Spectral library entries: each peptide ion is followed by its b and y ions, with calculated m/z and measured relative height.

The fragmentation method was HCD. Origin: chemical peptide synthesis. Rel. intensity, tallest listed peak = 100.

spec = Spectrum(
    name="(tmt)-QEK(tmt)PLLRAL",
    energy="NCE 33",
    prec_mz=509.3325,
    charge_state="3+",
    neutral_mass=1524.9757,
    mz=[422.768, 527.837, 520.363, 584.884, 584.379, 203.139, 132.102, 487.271, 358.229, 682.461, 359.240, 341.734],
    I=[100, 63, 36, 34, 28, 21, 19, 18, 17, 16, 5, 1],
    label=["b3++", "b5++", "y7++", "y8++", "b6++", "y2+", "y1+", "b2+", "b1+", "y6+", "y3+", "y6++"]
)

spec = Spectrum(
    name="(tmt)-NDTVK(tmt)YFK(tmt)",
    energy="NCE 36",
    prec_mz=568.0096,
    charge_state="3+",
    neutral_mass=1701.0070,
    mz=[622.394, 686.407, 459.240, 376.276, 508.811, 523.344, 522.336, 590.342, 344.213, 560.288, 571.871, 659.356, 663.877, 679.908],
    I=[100, 100, 83, 67, 50, 50, 33, 33, 17, 17, 17, 17, 17, 17],
    label=["y6++", "y3+", "b2+", "y1+", "b5++", "y2+", "y4++", "b6++", "b1+", "b3+", "y5++", "b4+", "b7++", "y7++"]
)

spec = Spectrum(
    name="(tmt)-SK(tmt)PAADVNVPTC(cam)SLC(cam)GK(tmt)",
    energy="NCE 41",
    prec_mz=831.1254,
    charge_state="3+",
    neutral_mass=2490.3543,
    mz=[514.811, 621.366, 593.328, 433.297, 564.345, 1028.614, 674.460, 376.276, 793.444, 706.412, 1151.575, 421.779, 457.297, 1241.725, 317.202, 337.734, 953.475, 842.550, 1054.522, 670.901, 913.587, 1127.682, 576.291],
    I=[100, 35, 25, 20, 14, 12, 11, 9, 9, 7, 7, 6, 6, 6, 5, 5, 5, 3, 3, 2, 2, 2, 1],
    label=["b6++", "b8++", "y3+", "y2+", "b7++", "b6+", "b2+", "y1+", "y5+", "y4+", "y8+", "b4++", "b5++", "b8+", "b1+", "b2++", "y6+", "b4+", "y7+", "b9++", "b5+", "b7+", "y8++"]
)

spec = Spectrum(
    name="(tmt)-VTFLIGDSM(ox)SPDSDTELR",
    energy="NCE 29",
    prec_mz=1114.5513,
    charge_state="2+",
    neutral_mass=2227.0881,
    mz=[690.439, 720.352, 803.523, 975.571, 518.293, 329.239, 577.355, 288.203, 1425.580, 430.286, 1253.531, 932.432, 175.119, 1019.464, 1538.664, 860.544, 1508.750, 1062.603, 1296.671, 1899.864, 1710.809, 633.320, 1209.639, 417.246, 1368.558, 1651.748, 1798.816],
    I=[100, 91, 90, 85, 79, 68, 64, 44, 44, 42, 40, 30, 26, 19, 18, 17, 17, 15, 11, 11, 10, 8, 8, 7, 7, 7, 5],
    label=["b4+", "y6+", "b5+", "b7+", "y4+", "b1+", "b3+", "y2+", "y13+", "b2+", "y11+", "y8+", "y1+", "y9+", "y14+", "b6+", "b12+", "b8+", "b10+", "y17+", "b14+", "y5+", "b9+", "y3+", "y12+", "y15+", "y16+"]
)

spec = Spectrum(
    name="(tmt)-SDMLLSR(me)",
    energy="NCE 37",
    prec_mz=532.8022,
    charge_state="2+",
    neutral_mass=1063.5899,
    mz=[676.354, 189.135, 563.270, 432.229, 633.375, 789.438, 876.470, 748.402, 317.202, 389.251, 502.335, 276.167],
    I=[100, 82, 66, 64, 56, 44, 19, 13, 11, 8, 8, 7],
    label=["b4+", "y1+", "b3+", "b2+", "y5+", "b5+", "b6+", "y6+", "b1+", "y3+", "y4+", "y2+"]
)

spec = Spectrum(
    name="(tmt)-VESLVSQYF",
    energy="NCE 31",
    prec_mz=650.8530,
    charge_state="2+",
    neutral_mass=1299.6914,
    mz=[658.397, 757.466, 972.556, 844.498, 329.150, 545.313, 166.086, 458.281, 1135.620, 329.239],
    I=[100, 76, 59, 30, 28, 15, 11, 4, 4, 3],
    label=["b4+", "b5+", "b7+", "b6+", "y2+", "b3+", "y1+", "b2+", "b8+", "b1+"]
)

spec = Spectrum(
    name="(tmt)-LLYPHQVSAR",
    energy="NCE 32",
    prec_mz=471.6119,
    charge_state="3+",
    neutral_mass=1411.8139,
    mz=[619.402, 560.315, 456.338, 432.257, 697.374, 794.427, 175.119, 343.254, 491.290, 333.188, 427.260, 397.717, 853.513, 349.191, 716.454, 246.156, 957.490, 540.824],
    I=[100, 59, 48, 28, 26, 15, 14, 12, 11, 10, 10, 7, 7, 6, 6, 2, 2, 1],
    label=["b3+", "y5+", "b2+", "y4+", "y6+", "y7+", "y1+", "b1+", "b6++", "y3+", "b5++", "y7++", "b5+", "y6++", "b4+", "y2+", "y8+", "b7++"]
)

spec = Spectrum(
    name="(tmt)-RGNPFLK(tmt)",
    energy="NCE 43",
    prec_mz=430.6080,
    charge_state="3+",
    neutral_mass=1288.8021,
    mz=[376.276, 489.360, 327.698, 279.172, 401.232, 557.336, 636.428, 222.150, 443.293, 193.639, 386.271, 733.481, 801.457, 457.774, 654.388, 914.541, 367.244, 904.545],
    I=[100, 76, 45, 30, 23, 19, 16, 12, 10, 9, 8, 6, 5, 4, 4, 2, 1, 1],
    label=["y1+", "y2+", "b4++", "b3++", "b5++", "b3+", "y3+", "b2++", "b2+", "b1++", "b1+", "y4+", "b5+", "b6++", "b4+", "b6+", "y4++", "y6+"]
)

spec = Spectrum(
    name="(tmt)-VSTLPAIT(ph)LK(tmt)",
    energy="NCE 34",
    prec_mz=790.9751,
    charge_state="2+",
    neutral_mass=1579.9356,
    mz=[630.402, 376.276, 517.318, 329.239, 489.360, 416.271, 798.492, 911.576, 951.548, 727.455, 476.278, 783.458],
    I=[100, 60, 56, 45, 42, 20, 19, 14, 7, 4, 3, 2],
    label=["b4+", "y1+", "b3+", "b1+", "y2+", "b2+", "b6+", "b7+", "y6+", "b5+", "y6++", "y4+"]
)

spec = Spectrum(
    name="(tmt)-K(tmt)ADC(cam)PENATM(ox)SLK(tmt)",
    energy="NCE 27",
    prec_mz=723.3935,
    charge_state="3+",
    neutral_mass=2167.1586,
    mz=[387.250, 672.853, 637.334, 580.313, 576.392, 467.265, 376.276, 1395.681, 824.475, 796.894, 489.360, 840.410, 1009.555, 618.329, 895.512, 773.492, 933.523, 412.741, 896.952, 1159.618, 1235.650, 1344.698, 1273.661, 362.217, 515.791],
    I=[100, 56, 48, 40, 33, 27, 26, 18, 17, 16, 14, 12, 11, 10, 10, 8, 7, 6, 6, 6, 6, 5, 4, 3, 3],
    label=["b3++", "b8++", "b7++", "b6++", "y3+", "b4++", "y1+", "y10+", "y5+", "b10++", "y2+", "b11++", "y7+", "y9++", "y6+", "b3+", "b4+", "y5++", "b12++", "b6+", "y9+", "b8+", "b7+", "y4++", "b5++"]
)

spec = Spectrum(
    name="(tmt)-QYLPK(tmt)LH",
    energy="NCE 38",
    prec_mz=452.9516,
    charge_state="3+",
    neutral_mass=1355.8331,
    mz=[156.077, 358.229, 521.292, 544.847, 634.376, 601.389, 723.471, 269.161, 362.239, 626.419, 313.713],
    I=[100, 69, 65, 53, 25, 16, 13, 11, 6, 4, 1],
    label=["y1+", "b1+", "b2+", "b5++", "b3+", "b6++", "y4+", "y2+", "y4++", "y3+", "y3++"]
)

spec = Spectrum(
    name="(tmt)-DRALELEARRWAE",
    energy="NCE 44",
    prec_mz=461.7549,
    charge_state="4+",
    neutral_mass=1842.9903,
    mz=[407.735, 394.712, 251.153, 148.060, 345.197, 343.213, 528.798, 515.775, 464.277, 642.367, 561.278, 564.317, 814.462, 219.098, 580.296, 286.671, 672.357, 428.580, 501.298],
    I=[100, 49, 44, 35, 35, 24, 23, 21, 19, 17, 13, 12, 12, 11, 11, 10, 7, 6, 5],
    label=["b5++", "y6++", "b2++", "y1+", "b1+", "b4++", "b7++", "y8++", "b6++", "b9++", "y4+", "b8++", "b5+", "y2+", "y9++", "b3++", "y11++", "b9+++", "b2+"]
)